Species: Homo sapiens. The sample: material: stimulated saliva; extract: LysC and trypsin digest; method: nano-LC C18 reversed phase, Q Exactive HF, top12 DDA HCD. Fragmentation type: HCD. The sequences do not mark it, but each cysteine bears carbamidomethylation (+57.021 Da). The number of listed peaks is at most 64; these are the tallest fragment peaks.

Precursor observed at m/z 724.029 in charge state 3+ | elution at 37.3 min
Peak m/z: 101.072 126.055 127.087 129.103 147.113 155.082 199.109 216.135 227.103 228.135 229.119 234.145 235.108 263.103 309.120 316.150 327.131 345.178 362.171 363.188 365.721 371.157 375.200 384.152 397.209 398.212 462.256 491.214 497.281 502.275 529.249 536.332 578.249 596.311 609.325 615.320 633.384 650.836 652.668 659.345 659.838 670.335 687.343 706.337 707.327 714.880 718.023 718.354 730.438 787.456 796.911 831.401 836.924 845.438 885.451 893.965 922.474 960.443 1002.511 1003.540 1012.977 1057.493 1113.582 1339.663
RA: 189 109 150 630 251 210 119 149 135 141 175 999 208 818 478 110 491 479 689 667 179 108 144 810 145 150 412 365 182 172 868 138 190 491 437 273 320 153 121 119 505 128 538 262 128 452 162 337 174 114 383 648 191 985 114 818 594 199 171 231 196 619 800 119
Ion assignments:
imm. Q 101.072
internal GP-CO 127.087
y(1)-H2O+ 129.103
y(1)+ 147.113
internal GP 155.082
internal PE-CO 199.109
internal PE 227.103
b(3)-H2O+ 309.120
b(3)+ 327.131
internal PEGS 371.157
y(4)+ 375.200
b(4)+ 384.152
y(11)++ 529.249
internal PRPGK 536.332
y(19)+++ 615.320
internal PPRPGK 633.384
y(7)+ 687.343
parent-H2O+++ 718.023
parent-NH3+++ 718.354
y(16)++ 796.911
y(17)-NH3++ 836.924
y(17)++ 845.438
y(18)-NH3++ 885.451
y(18)++ 893.965
y(19)++ 922.474
y(10)+ 960.443
y(11)+ 1057.493
b(11)+ 1113.582
Top hit: (-17.03)-QSQGPPPRPGKPEGSPSQGGNK
Est. probability: 0.99
Theoretical neutral mass: 2169.0563 Da
Intensity explained: 51%
Backbone bonds with an ion: 9 of 21